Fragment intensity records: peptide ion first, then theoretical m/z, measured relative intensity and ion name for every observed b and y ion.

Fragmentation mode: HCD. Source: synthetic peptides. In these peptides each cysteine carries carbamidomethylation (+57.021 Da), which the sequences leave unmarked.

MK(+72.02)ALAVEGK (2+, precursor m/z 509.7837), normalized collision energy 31
147.113/0.34[y(1)]  204.134/0.38[y(2)]  332.164/0.59[b(2)]
333.177/0.42[y(3)]  403.201/0.28[b(3)]  432.245/0.14[y(4)]
436.731/0.01[b(8)++]  444.263/0.16[y(8)++]  503.282/0.25[y(5)]
516.285/0.10[b(4)]  587.322/0.07[b(5)]  616.366/0.38[y(6)]
687.404/1.00[y(7)]  815.433/0.01[b(7)]  887.520/0.23[y(8)]

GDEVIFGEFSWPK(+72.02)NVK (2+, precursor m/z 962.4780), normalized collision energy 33
147.113/0.07[y(1)]  173.056/0.23[b(2)]  246.181/0.03[y(2)]
302.098/0.58[b(3)]  360.224/0.11[y(3)]  401.167/0.37[b(4)]
514.251/0.05[b(5)]  560.340/0.05[y(4)]  657.393/1.00[y(5)]
661.319/0.02[b(6)]  843.472/0.17[y(6)]  930.504/0.17[y(7)]
1077.573/0.15[y(8)]  1206.615/0.06[y(9)]  1263.637/0.29[y(10)]
1410.705/0.29[y(11)]  1523.789/0.09[y(12)]

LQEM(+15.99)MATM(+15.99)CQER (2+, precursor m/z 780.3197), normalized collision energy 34
175.119/0.75[y(1)]  242.150/1.00[b(2)]  304.162/0.19[y(2)]
371.193/0.53[b(3)]  432.220/0.15[y(3)]

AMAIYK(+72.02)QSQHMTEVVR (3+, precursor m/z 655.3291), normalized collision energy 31
175.119/0.83[y(1)]  203.085/0.82[b(2)]  274.122/0.56[b(3)]
274.187/0.02[y(2)]  373.256/0.05[y(3)]  387.206/0.05[b(4)]
436.226/0.09[y(7)++]  483.242/0.02[b(8)++]  500.256/0.03[y(8)++]
502.298/0.05[y(4)]  543.772/0.02[y(9)++]  550.269/0.04[b(5)]
603.346/0.23[y(5)]  607.801/0.13[y(10)++]  707.859/0.22[y(11)++]
734.387/0.29[y(6)]  750.385/0.01[b(6)]  789.391/1.00[y(12)++]
845.933/0.36[y(13)++]  871.445/0.19[y(7)]  878.444/0.02[b(7)]
881.451/0.45[y(14)++]  965.476/0.01[b(8)]  999.504/0.05[y(8)]
1086.536/0.25[y(9)]  1214.595/0.13[y(10)]  1414.711/0.01[y(11)]
1577.774/0.01[y(12)]

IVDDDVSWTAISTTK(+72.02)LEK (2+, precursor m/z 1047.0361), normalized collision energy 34
147.113/0.27[y(1)]  213.160/0.45[b(2)]  276.155/0.09[y(2)]
328.187/0.19[b(3)]  389.239/0.24[y(3)]  443.214/0.11[b(4)]
558.241/0.40[b(5)]  589.356/0.33[y(4)]  657.309/0.10[b(6)]
690.403/0.27[y(5)]  791.451/0.25[y(6)]  878.483/1.00[y(7)]
991.567/0.28[y(8)]  1062.604/0.46[y(9)]  1163.652/0.59[y(10)]
1349.731/0.31[y(11)]  1436.763/0.64[y(12)]

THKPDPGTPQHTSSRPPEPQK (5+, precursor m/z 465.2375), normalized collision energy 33
147.113/0.30[y(1)]  226.119/0.51[b(6)+++]  239.114/1.00[b(2)]
290.148/0.93[b(5)++]  367.185/0.13[b(7)++]  367.209/0.22[b(3)]
372.224/0.38[y(3)]  417.709/0.31[b(8)++]  421.886/0.14[y(11)+++]
433.214/0.15[b(12)+++]  496.923/0.30[y(13)+++]  513.272/0.28[y(9)++]
530.265/0.10[b(10)++]  563.796/0.39[y(10)++]  579.289/0.22[b(5)]
581.964/0.21[y(16)+++]  632.326/0.40[y(11)++]  695.372/0.27[y(6)]
744.881/0.25[y(13)++]  823.916/0.11[y(15)++]  872.442/0.09[y(16)++]
1025.537/0.15[y(9)]  1126.585/0.16[y(10)]

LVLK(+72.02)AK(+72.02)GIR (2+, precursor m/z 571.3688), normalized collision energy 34
175.119/0.18[y(1)]  213.160/0.31[b(2)]  288.203/0.02[y(2)]
308.692/0.01[y(5)++]  326.244/0.03[b(3)]  345.224/0.13[y(3)]
408.751/0.07[y(6)++]  465.293/0.13[y(7)++]  484.313/0.01[b(8)++]
514.827/0.01[y(8)++]  526.360/0.01[b(4)]  545.341/0.15[y(4)]
616.378/0.63[y(5)]  816.494/0.52[y(6)]  929.578/1.00[y(7)]
1028.646/0.09[y(8)]

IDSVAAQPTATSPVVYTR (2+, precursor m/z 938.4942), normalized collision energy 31
175.119/0.51[y(1)]  229.118/0.16[b(2)]  276.167/0.07[y(2)]
316.150/0.21[b(3)]  415.219/0.01[b(4)]  439.230/0.03[y(3)]
486.256/0.08[b(5)]  557.293/0.08[b(6)]  596.322/0.11[y(11)++]
685.352/0.01[b(7)]  734.420/0.04[y(6)]  782.404/0.01[b(8)]
821.452/0.03[y(7)]  824.439/0.01[y(16)++]  922.499/0.07[y(8)]
993.536/0.02[y(9)]  1094.584/0.06[y(10)]  1142.569/0.03[b(12)]
1191.637/1.00[y(11)]  1319.695/0.04[y(12)]  1390.733/0.09[y(13)]
1437.758/0.01[b(15)]  1461.770/0.12[y(14)]

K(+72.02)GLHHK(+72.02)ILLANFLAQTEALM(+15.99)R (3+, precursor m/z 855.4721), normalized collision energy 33
175.119/0.12[y(1)]  258.145/0.02[b(2)]  322.154/0.05[y(2)]
371.229/0.02[b(3)]  423.235/0.38[b(6)++]  435.238/0.08[y(3)]
479.777/0.64[b(7)++]  506.276/0.12[y(4)]  508.288/0.07[b(4)]
536.319/1.00[b(8)++]  592.861/0.62[b(9)++]  628.380/0.46[b(10)++]
635.318/0.17[y(5)]  645.347/0.13[b(5)]  685.401/0.65[b(11)++]
736.366/0.25[y(6)]  758.935/0.57[b(12)++]  815.477/0.06[b(13)++]
845.463/0.25[b(6)]  864.424/0.29[y(7)]  935.461/0.64[y(8)]
958.547/0.34[b(7)]  960.535/0.04[y(16)++]  1048.546/0.30[y(9)]
1071.631/0.36[b(8)]  1184.715/0.16[b(9)]  1195.614/0.08[y(10)]
1255.752/0.15[b(10)]  1309.657/0.10[y(11)]  1369.795/0.11[b(11)]
1380.694/0.07[y(12)]  1493.778/0.02[y(13)]  1516.863/0.05[b(12)]

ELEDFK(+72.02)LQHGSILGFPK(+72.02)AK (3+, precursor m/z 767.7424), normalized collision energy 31
147.113/0.06[y(1)]  218.150/0.24[y(2)]  243.134/0.29[b(2)]
372.177/0.03[b(3)]  416.750/0.02[y(7)++]  418.266/0.08[y(3)]
487.203/0.01[b(4)]  515.319/1.00[y(4)]  613.848/0.27[y(11)++]
634.272/0.02[b(5)]  635.309/0.03[b(10)++]  662.387/0.18[y(5)]
678.825/0.05[b(11)++]  719.409/0.50[y(6)]  734.420/0.06[y(13)++]
832.493/0.39[y(7)]  834.388/0.03[b(6)]  834.478/0.17[y(14)++]
908.012/0.17[y(15)++]  942.481/0.01[b(16)++]  945.577/0.06[y(8)]
947.472/0.02[b(7)]  965.525/0.36[y(16)++]  1030.047/0.19[y(17)++]
1032.609/0.04[y(9)]  1086.589/0.02[y(18)++]  1089.630/0.13[y(10)]
1226.689/0.17[y(11)]  1354.748/0.07[y(12)]  1467.832/0.01[y(13)]

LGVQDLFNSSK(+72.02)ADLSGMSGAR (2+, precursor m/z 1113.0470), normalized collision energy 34
171.113/0.09[b(2)]  175.119/0.26[y(1)]  246.156/0.05[y(2)]
270.181/0.18[b(3)]  303.178/0.15[y(3)]  390.210/0.24[y(4)]
398.240/0.13[b(4)]  513.267/0.32[b(5)]  521.250/0.08[y(5)]
578.271/0.34[y(6)]  626.351/0.06[b(6)]  665.304/0.53[y(7)]
773.419/0.05[b(7)]  778.388/0.94[y(8)]  893.415/0.54[y(9)]
964.452/0.69[y(10)]  1164.568/0.37[y(11)]  1251.600/0.61[y(12)]
1338.632/0.73[y(13)]  1452.675/1.00[y(14)]  1599.743/0.80[y(15)]
1712.827/0.17[y(16)]  1827.854/0.18[y(17)]

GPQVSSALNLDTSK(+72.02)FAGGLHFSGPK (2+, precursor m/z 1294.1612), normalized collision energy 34
147.113/0.28[y(1)]  155.081/0.22[b(2)]  244.166/1.00[y(2)]
283.140/0.84[b(3)]  301.187/0.16[y(3)]  382.208/0.36[b(4)]
388.219/0.47[y(4)]  469.241/0.24[b(5)]  535.287/0.42[y(5)]
672.346/0.63[y(6)]  842.452/0.21[y(8)]  899.473/0.83[y(9)]
970.510/0.69[y(10)]  1117.579/0.46[y(11)]  1317.695/0.21[y(12)]
1404.727/0.40[y(13)]  1505.775/0.57[y(14)]  1620.802/0.70[y(15)]
1733.886/0.28[y(16)]  1847.929/0.35[y(17)]  1961.013/0.21[y(18)]